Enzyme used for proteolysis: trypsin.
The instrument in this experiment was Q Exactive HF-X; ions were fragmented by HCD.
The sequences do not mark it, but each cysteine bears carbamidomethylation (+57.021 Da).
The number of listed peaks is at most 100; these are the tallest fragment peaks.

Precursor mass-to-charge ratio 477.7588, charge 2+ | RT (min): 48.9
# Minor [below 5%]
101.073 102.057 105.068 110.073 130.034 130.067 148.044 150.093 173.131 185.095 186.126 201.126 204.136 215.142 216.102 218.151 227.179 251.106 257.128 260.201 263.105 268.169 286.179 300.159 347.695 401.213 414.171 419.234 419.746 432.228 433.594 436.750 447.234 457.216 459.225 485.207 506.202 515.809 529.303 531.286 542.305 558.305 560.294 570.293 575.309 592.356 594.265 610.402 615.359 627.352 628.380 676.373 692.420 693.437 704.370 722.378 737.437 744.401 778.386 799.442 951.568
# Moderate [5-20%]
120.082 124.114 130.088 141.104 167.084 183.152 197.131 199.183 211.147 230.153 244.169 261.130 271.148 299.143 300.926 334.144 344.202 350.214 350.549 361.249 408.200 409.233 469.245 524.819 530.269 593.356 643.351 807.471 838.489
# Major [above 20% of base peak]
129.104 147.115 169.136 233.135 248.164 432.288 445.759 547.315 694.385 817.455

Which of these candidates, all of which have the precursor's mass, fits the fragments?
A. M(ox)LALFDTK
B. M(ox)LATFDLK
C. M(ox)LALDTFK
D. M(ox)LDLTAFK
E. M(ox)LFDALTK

Answer: E, M(ox)LFDALTK. Number of matched b and y ions: 6 for A, 6 for B, 5 for C, 5 for D and 11 for E.

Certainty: 99%
Fragment matches: 120.08 -> imm(F) | 129.10 -> y1-H2O | 130.09 -> y1-NH3 | 147.12 -> y1 | 197.13 -> b2-CH4SO | 215.14 -> int. LT | 230.15 -> y2-H2O | 233.14 -> a2 | 248.16 -> y2 | 261.13 -> b2 | 263.11 -> int. FD | 268.17 -> int. ALT-H2O | 286.18 -> int. ALT | 300.16 -> int. DAL | 334.14 -> int. FDA | 344.20 -> b3-CH4SO | 347.70 -> y6²⁺ | 361.25 -> y3 | 408.20 -> b3 | 432.29 -> y4 | 445.76 -> p-CH4SO²⁺ | 469.25 -> p-NH3²⁺ | 529.30 -> y5-H2O | 530.27 -> b5-CH4SO | 547.32 -> y5 | 594.27 -> b5 | 643.35 -> b6-CH4SO | 676.37 -> y6-H2O | 694.39 -> y6 | 744.40 -> b7-CH4SO | 807.47 -> y7